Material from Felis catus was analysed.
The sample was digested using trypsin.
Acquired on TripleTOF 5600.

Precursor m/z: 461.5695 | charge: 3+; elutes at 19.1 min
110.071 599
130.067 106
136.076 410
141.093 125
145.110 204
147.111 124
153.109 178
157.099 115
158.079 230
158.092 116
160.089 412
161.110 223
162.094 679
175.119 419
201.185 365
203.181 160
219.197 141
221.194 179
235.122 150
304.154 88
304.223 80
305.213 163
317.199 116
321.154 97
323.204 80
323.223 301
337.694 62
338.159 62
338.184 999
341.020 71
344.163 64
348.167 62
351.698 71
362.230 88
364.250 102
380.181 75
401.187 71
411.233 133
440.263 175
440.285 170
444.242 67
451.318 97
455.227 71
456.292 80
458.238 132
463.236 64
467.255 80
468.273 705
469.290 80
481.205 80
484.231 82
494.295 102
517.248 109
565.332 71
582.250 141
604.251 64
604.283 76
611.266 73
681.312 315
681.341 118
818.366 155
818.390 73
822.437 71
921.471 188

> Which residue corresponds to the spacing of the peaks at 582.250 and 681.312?
A residue mass of 99.068, that of valine (V), matches the observed gap of 99.062.

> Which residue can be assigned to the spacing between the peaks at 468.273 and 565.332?
Here the gap is 97.059, a match for proline (P) with its residue mass of 97.053.

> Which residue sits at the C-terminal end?
Residue: arginine (R).

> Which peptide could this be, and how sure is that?
(+304.21)-YPHVEDYR - 99%

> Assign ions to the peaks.
Imm-H = 110.071 | Imm-Y = 136.076 | y1-NH3 = 158.092 | y1 = 175.119 | intact tag = 305.213 | y2-NH3 = 321.154 | y2 = 338.184 | b3^2 = 351.698 | y6-NH3^2 = 401.187 | a1 = 440.285 | b1 = 468.273 | int HVED = 481.205 | b2 = 565.332 | y4 = 582.250 | y5 = 681.312 | y6 = 818.390